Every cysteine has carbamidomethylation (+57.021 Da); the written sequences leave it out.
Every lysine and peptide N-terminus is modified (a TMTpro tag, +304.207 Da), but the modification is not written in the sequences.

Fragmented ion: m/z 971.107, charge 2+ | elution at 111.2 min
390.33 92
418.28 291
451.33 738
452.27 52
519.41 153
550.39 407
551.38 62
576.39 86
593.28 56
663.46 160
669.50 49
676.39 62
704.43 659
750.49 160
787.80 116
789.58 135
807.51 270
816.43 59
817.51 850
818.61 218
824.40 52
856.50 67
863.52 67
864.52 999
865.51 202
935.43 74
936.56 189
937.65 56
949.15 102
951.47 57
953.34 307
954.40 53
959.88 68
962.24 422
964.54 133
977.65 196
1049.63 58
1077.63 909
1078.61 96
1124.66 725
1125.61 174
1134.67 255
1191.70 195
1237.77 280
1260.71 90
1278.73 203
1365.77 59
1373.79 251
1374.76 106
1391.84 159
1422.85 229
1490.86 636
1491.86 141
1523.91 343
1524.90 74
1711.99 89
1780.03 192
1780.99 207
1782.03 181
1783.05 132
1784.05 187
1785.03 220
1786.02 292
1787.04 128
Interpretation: LTGQIFLGGSIVK (99%)
Molecular formula: C78[13C]14H155N17[15N]4O23
Monoisotopic mass: 1940.1956 Da
Explained intensity: 80%
Backbone bonds with an ion: 12 of 12
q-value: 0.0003
From protein: Methanethiol oxidase (Selenbp1, Q8VIF7)
Position in protein: 345-357
Observed mass: 1940.199 Da
Peak identities:
390.33 92 a1+
418.28 291 b1+
451.33 738 y1+
452.27 52 y1+ 13C
519.41 153 b2+
550.39 407 y2+
551.38 62 y2+ 13C
576.39 86 b3+
593.28 56 ?
663.46 160 y3+
669.50 49 ?
676.39 62 a4+
704.43 659 b4+
750.49 160 y4+
787.80 116 ?
789.58 135 a5+ or y5-H2O+
807.51 270 y5+
816.43 59 ?
817.51 850 b5+
818.61 218 b5+ 13C
824.40 52 ?
856.50 67 ?
863.52 67 ?
864.52 999 y6+
865.51 202 y6+ 13C
935.43 74 ?
936.56 189 a6+
937.65 56 ?
949.15 102 ?
951.47 57 ?
953.34 307 ?
954.40 53 ?
959.88 68 ?
962.24 422 p-H2O++
964.54 133 b6+
977.65 196 y7+
1049.63 58 a7+
1077.63 909 b7+
1078.61 96 b7+ 13C
1124.66 725 y8+
1125.61 174 y8+ 13C
1134.67 255 b8+
1191.70 195 b9+
1237.77 280 y9+
1260.71 90 b10-H2O+
1278.73 203 b10+
1365.77 59 y10+
1373.79 251 b11-H2O+
1374.76 106 ?
1391.84 159 b11+
1422.85 229 y11+
1490.86 636 b12+
1491.86 141 b12+ 13C
1523.91 343 y12+
1524.90 74 y12+ 13C
1711.99 89 ?
1780.03 192 ?
1780.99 207 ?
1782.03 181 ?
1783.05 132 ?
1784.05 187 ?
1785.03 220 ?
1786.02 292 ?
1787.04 128 ?

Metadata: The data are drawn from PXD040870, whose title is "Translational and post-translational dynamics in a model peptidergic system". Sample organism: Rattus norvegicus. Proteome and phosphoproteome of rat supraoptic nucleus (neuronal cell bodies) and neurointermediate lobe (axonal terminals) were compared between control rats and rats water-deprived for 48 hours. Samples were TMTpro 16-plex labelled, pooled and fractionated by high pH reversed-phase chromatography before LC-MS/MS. The sample: strain: Sprague Dawley; material: supraoptic nucleus (neuronal cell bodies); group: treatments mixed within TMT plex: control and 48 h water deprivation; fraction: 13. Digestion: trypsin. Run on Orbitrap Fusion Lumos, fragmented with CID. Fragment m/z values are accurate only to about 0.5.